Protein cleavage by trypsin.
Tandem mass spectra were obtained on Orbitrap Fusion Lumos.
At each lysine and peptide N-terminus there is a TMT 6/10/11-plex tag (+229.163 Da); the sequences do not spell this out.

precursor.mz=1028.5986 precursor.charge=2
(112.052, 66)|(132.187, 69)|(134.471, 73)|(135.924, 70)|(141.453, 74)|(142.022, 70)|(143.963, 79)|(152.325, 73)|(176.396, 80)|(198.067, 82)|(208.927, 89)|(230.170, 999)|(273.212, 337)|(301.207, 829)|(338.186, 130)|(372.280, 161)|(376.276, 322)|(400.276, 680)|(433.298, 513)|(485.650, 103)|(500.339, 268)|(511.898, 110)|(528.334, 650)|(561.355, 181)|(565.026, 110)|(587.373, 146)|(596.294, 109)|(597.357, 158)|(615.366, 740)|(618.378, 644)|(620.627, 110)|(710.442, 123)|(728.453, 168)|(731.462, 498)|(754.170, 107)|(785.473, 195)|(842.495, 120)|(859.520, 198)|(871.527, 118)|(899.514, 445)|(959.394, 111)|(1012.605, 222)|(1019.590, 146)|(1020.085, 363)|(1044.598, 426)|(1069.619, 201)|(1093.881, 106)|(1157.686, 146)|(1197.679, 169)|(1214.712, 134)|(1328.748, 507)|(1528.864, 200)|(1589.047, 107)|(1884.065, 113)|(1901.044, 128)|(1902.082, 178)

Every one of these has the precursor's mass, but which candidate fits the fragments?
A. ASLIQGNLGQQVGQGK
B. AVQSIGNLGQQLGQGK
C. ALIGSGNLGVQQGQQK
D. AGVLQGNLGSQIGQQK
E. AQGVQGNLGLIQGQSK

The answer is B. Compare the matched b and y ions: 5 for A, 20 for B, 8 for C, 2 for D and 2 for E.

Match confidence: very strong
Assigned peaks: 230.17 = whole tag | 273.21 = a1 | 301.21 = b1 | 372.28 = a2 | 376.28 = y1 | 400.28 = b2 | 433.30 = y2 | 500.34 = a3 | 528.33 = b3 | 561.36 = y3 | 587.37 = a4 | 597.36 = b4-H2O | 615.37 = b4 | 618.38 = y4 | 710.44 = b5-H2O | 728.45 = b5 | 731.46 = y5 | 785.47 = b6 | 842.50 = y6-NH3 | 859.52 = y6 | 899.51 = b7 | 1012.61 = b8 | 1019.59 = parent-H2O 2+ | 1020.09 = parent-NH3 2+ | 1044.60 = y8 | 1069.62 = b9 | 1157.69 = y9 | 1197.68 = b10 | 1328.75 = y11 | 1528.86 = y13